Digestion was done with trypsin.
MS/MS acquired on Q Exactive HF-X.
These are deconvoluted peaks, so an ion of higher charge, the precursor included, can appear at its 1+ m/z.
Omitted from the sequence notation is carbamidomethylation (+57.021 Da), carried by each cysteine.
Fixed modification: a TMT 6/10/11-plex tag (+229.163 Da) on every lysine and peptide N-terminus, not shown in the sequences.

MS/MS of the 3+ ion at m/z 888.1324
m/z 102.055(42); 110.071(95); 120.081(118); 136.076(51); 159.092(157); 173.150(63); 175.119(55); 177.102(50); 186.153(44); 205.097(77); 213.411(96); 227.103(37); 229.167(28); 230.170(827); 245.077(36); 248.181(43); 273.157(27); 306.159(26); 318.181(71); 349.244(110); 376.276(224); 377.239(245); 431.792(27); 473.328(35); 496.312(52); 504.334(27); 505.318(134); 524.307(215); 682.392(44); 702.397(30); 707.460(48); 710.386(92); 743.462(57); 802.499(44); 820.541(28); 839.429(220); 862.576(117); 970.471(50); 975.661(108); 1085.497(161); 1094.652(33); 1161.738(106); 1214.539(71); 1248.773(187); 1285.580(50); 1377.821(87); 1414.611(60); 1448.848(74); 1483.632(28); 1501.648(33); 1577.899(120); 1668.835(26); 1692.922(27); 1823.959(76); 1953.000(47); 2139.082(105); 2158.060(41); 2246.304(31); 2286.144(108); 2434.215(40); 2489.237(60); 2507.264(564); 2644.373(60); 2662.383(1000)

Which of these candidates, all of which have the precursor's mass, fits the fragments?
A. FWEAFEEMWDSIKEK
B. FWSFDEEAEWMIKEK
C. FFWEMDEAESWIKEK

C - FFWEMDEAESWIKEK.

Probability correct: 99%
Fragment assignments: 376.276 is y1, 505.318 is y2, 862.576 is y3, 431.792 is y3++, 975.661 is y4, 1161.738 is y5, 1248.773 is y6, 1377.821 is y7, 1448.848 is y8, 1577.899 is y9, 1692.922 is y10, 1823.959 is y11, 1953.000 is y12, 2139.082 is y13, 2286.144 is y14, 377.239 is b1, 524.307 is b2, 710.386 is b3, 839.429 is b4, 970.471 is b5, 1085.497 is b6, 1214.539 is b7, 1285.580 is b8, 1414.611 is b9, 1501.648 is b10, 2158.060 is b13, 1483.632 is b10-H2O, 349.244 is a1, 496.312 is a2, 682.392 is a3, 2662.383 is precursor, 245.077 is int. DE, 102.055 is imm(E), 120.081 is imm(F), 159.092 is imm(W), 230.170 is tag ion